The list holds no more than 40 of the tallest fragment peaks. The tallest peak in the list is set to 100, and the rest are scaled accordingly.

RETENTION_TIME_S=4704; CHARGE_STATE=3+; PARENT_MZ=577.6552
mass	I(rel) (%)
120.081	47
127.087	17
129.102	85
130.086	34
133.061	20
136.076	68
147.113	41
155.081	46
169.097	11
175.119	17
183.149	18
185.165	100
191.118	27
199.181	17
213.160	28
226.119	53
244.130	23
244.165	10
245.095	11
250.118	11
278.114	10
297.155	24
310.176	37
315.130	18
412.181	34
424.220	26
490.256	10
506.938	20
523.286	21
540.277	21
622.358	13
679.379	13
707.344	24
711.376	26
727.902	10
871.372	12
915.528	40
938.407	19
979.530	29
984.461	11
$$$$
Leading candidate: VIPGAADKPM[Oxidation]IVVNYK
How sure: 0.99
Modifications: oxidation on M10
Elemental formula: C79H131N19O22S
Precursor mass error: +0.1 ppm
Share of listed intensity explained: 66%
From protein: Uncharacterized protein (LOC100798307, A0A0R0KKU3)
Location: 97-112
Measured neutral mass: 1729.944 Da
Explained peaks:
y1-H2O: 129.102
y1-NH3: 130.086
imm(Y): 136.076
y1: 147.113
a2: 185.165
b2: 213.160
int. PGA: 226.119
int. PGAA: 297.155
y2: 310.176
int. GAAD: 315.130
int. PGAAD: 412.181
y3: 424.220
y14+++: 506.938
y4: 523.286
int. PGAADK: 540.277
y5: 622.358
y13-CH4SO++: 679.379
y13++: 711.376
y8-CH4SO: 915.528
y8: 979.530

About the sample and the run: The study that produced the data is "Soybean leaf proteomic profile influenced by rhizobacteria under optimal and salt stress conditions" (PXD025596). Taxon: Glycine max. Recorded for this sample: material: leaf; setting: growth chamber, vermiculite; time: 28 days after planting. For digestion, trypsin was used. What were the spectra measured on? Q Exactive HF.